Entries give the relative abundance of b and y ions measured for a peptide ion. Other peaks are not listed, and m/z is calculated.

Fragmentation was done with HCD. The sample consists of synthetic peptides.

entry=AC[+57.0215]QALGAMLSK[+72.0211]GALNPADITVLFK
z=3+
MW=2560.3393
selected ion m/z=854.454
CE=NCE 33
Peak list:
147.1128, 0.22 <y1>
294.1812, 0.19 <y2>
407.2653, 0.17 <y3>
502.2948, 0.23 <y9²⁺>
506.3337, 0.09 <y4>
601.2762, 0.09 <b6>
607.3813, 0.13 <y5>
720.4655, 0.15 <y6>
835.4924, 0.20 <y7>
906.5295, 0.11 <y8>
1003.5823, 1.00 <y9>
1117.6252, 0.42 <y10>
1230.7092, 0.17 <y11>
1358.7678, 0.28 <y13>
$$$$

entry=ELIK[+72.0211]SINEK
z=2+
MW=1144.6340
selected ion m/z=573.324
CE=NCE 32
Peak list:
147.1128, 0.25 <y1>
243.1339, 0.48 <b2>
276.1554, 0.11 <y2>
356.2180, 0.05 <b3>
390.1983, 0.39 <y3>
395.7189, 0.20 <y6²⁺>
452.2609, 0.36 <y7²⁺>
500.2715, 0.01 <b8²⁺>
503.2824, 0.20 <y4>
508.8029, 0.01 <y8²⁺>
590.3144, 1.00 <y5>
756.4502, 0.01 <b6>
790.4305, 0.88 <y6>
870.4931, 0.01 <b7>
903.5146, 0.34 <y7>
$$$$

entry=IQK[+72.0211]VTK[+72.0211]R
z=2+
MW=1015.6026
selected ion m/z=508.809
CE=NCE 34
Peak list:
175.1190, 0.19 <y1>
242.1499, 0.15 <b2>
288.1792, 0.01 <y4²⁺>
375.2350, 0.07 <y2>
388.2372, 0.03 <y5²⁺>
442.2660, 0.11 <b3>
452.2665, 0.04 <y6²⁺>
476.2827, 0.34 <y3>
575.3511, 0.52 <y4>
775.4672, 1.00 <y5>
903.5258, 0.19 <y6>
$$$$

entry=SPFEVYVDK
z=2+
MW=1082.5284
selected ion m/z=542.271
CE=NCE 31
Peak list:
147.1128, 0.37 <y1>
185.0921, 0.71 <b2>
262.1397, 0.51 <y2>
262.6394, 0.01 <y4²⁺>
312.1736, 0.02 <y5²⁺>
332.1605, 0.20 <b3>
361.2082, 0.32 <y3>
450.2291, 0.08 <y7²⁺>
461.2031, 0.20 <b4>
498.7555, 1.00 <y8²⁺>
524.2715, 0.47 <y4>
560.2715, 0.10 <b5>
623.3399, 0.52 <y5>
723.3348, 0.05 <b6>
752.3825, 0.73 <y6>
822.4033, 0.01 <b7>
899.4509, 0.91 <y7>
996.5037, 0.06 <y8>
$$$$